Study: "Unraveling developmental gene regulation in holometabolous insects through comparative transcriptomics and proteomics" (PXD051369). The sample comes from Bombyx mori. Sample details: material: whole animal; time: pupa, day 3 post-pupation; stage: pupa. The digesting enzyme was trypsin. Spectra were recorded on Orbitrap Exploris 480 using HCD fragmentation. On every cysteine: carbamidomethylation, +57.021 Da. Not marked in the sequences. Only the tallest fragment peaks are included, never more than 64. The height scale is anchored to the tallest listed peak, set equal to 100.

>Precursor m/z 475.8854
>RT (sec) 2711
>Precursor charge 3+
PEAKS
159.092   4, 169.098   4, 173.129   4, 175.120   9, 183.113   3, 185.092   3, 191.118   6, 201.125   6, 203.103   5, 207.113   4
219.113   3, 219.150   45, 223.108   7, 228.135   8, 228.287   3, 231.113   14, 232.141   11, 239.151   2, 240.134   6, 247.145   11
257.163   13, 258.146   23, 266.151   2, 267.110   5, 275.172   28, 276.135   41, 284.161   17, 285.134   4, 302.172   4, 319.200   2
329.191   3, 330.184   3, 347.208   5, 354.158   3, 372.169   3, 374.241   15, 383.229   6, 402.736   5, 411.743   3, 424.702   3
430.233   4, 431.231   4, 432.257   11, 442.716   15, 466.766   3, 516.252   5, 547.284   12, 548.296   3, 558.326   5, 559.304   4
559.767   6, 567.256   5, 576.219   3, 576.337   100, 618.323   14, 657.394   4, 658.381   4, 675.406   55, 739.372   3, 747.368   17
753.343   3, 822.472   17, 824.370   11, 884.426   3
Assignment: GSYSFHEADGSIR
Chance of being right: 90%
Modifications: none
Calculated monoisotopic mass: 1424.6321 Da
Intensity explained: 14%
Bonds covered: 8 of 12
Order taken from the database: G1-Y3, G10-I12
Labelled peaks:
y1 175.120
y4 432.257
y8^2+ 442.716
y9^2+ 516.252
y5 547.284
y10^2+ 559.767
y6 618.323
y7 747.368
y8 884.426